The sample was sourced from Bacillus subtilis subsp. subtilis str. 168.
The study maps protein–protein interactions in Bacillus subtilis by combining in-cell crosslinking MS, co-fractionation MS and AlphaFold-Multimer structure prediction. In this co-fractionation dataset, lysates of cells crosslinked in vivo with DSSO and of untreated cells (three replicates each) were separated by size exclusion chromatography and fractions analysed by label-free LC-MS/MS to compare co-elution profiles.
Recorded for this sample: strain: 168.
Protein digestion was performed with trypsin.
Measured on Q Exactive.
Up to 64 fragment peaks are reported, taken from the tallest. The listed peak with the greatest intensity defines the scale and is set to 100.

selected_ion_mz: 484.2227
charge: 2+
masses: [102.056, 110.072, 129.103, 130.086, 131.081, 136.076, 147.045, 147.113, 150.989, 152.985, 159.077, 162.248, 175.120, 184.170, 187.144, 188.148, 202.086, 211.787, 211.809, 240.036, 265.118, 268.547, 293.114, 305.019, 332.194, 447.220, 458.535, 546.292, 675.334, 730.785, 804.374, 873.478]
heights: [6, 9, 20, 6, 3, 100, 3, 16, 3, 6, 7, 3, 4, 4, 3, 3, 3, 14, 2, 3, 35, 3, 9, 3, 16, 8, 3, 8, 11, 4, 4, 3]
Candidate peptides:
1) YEEVDGQK, probability 99%
Formula: C41H62N10O17; Theoretical neutral mass: 966.4294 Da; Cleavages seen: 6 of 7; Protein: DNA-directed RNA polymerase subunit beta (rpoB, P37870); Organism: Bacillus subtilis; Residues whose order the peaks leave open: G6-Q7
Interpreted peaks: imm. E = 102.056, y1-H2O = 129.103, y1-NH3 = 130.086, imm. Y = 136.076, y1 = 147.113, a2 = 265.118, b2 = 293.114, y3 = 332.194, y4 = 447.220, y5 = 546.292, y6 = 675.334, y7 = 804.374